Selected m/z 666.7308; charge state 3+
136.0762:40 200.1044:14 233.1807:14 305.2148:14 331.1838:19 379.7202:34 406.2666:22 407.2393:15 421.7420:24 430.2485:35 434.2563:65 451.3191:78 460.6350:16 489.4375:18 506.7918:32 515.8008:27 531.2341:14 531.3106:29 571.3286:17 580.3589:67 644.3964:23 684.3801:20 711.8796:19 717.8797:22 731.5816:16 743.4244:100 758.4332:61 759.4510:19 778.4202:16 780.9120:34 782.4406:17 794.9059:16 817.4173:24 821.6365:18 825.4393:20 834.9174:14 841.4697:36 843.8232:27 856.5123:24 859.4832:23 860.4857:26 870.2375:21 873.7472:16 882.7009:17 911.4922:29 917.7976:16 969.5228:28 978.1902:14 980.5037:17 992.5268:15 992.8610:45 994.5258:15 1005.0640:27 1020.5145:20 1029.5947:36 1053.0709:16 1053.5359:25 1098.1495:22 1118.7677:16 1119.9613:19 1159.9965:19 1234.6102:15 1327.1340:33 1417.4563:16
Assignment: [TMTpro]-EPLNTIGLIYEK[TMTpro]
Estimated probability: 0.99
Other contenders: none close
Mods: a TMTpro tag on the N-terminus and a TMTpro tag on K12; Monoisotopic mass: 1997.1694 Da; Precursor error: +0.6 ppm; Share of listed intensity explained: 37%; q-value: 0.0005; Order taken from the database: I6-G7
Assigned peaks: 743.4244 y3, 451.3191 y1, 580.3589 y2, 434.2563 b1, 758.4332 b4, 136.0762 imm Y, 1029.5947 b7, 841.4697 b5-H2O, 531.3106 b2, 856.5123 y4, 644.3964 b3, 859.4832 b5, 406.2666 a1, 305.2148 whole tag

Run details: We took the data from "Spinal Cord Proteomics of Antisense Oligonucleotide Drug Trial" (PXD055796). The origin of the sample is Homo sapiens. Experimental condition: run type: fraction series; material: spinal cord tissue; extract: high-pH reversed-phase peptide fraction; fraction: 06. Enzyme: trypsin. MS/MS on Orbitrap Astral, fragmentation by HCD.